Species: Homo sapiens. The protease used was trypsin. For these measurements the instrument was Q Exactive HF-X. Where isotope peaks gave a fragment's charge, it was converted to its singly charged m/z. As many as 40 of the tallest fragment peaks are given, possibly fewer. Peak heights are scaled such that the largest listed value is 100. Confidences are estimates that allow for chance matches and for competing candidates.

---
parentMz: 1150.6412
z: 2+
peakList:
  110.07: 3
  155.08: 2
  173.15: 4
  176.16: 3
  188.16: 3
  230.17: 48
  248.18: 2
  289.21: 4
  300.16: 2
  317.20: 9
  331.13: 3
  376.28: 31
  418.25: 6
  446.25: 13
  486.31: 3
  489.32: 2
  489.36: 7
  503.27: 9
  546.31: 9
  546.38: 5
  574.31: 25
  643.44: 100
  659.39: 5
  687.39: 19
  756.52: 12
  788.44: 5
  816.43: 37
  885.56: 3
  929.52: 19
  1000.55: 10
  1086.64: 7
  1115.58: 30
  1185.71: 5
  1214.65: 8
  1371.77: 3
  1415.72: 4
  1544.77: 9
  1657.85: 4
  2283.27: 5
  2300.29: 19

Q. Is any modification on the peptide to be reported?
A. Yes, it bears a TMT 6/10/11-plex tag on the N-terminus and a TMT 6/10/11-plex tag on K18.

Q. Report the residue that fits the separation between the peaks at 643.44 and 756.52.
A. The residue matching the gap of 113.08 is leucine or isoleucine (L/I), residue mass 113.08.

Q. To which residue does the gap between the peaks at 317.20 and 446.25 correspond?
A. The peaks are 129.05 apart, matching glutamate (E) with residue mass 129.04.

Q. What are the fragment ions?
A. internal PG at 155.08; whole tag at 230.17; a_1 at 289.21; internal LAD at 300.16; b_1 at 317.20; internal SNE at 331.13; y_1 at 376.28; a_2 at 418.25; b_2 at 446.25; y_2 at 489.36; b_3 at 503.27; a_4 at 546.31; y_3 at 546.38; b_4 at 574.31; y_4 at 643.44; a_5 at 659.39; b_5 at 687.39; y_5 at 756.52; a_6 at 788.44; b_6 at 816.43; y_6 at 885.56; b_7 at 929.52; b_8 at 1000.55; y_8 at 1086.64; b_9 at 1115.58; y_9 at 1185.71; b_10 at 1214.65; y_11 at 1371.77; b_12 at 1415.72; b_13 at 1544.77; b_14 at 1657.85; parent at 2300.29

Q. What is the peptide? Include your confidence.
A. [TMT6plex]-SEGALELADVSNELPGLK[TMT6plex], probability 99%

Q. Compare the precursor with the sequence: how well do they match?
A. From the calculated m/z, 1150.6411, an error of +0.1 ppm follows.